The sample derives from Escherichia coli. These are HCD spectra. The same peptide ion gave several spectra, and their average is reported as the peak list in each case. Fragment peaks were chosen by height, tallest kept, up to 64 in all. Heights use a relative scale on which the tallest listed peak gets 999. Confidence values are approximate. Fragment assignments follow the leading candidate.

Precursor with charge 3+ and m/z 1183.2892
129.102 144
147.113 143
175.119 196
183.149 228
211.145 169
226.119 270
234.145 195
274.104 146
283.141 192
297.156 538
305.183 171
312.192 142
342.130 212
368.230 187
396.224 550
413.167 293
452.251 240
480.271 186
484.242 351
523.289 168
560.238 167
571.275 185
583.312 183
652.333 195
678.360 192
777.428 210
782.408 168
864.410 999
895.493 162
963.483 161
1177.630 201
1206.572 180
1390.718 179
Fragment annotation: 147.113 y1 +K; 234.145 y2 +S; 305.183 y3 +A; 452.251 y4 +F; 523.289 y5 +A; 652.333 y6 +E; 864.410 y8 +PD; 963.483 y9 +V; 1206.572 y11 +DQ; 226.119 b2 +PQ; 297.156 b3 +A; 396.224 b4 +V; 678.360 b7 +PNA; 777.428 b8 +V; 1177.630 b12; 129.102 y1-H2O; 368.230 a4; 183.149 int. PI-CO; 211.145 int. PI; 274.104 int. TGD; 283.141 int. PNA; 312.192 int. PIT; 342.130 int. PDE; 413.167 int. PDEA; 484.242 int. PITGD; 560.238 int. PDEAF; 583.312 int. PITGDV
Top candidate: PQAVPNAVSIAELVSPITGDVVALDQVPDEAFASK
Estimated confidence: probable
Modifications: none
Chemical formula: C158H255N39O53
Calculated mass: 3546.8457 Da
Explained intensity: 86%
Cleavages seen: 15 of 34
Residues whose order the peaks leave open: P1-Q2, P5-A7, S9-E12, L13-L24, D25-Q26, P28-D29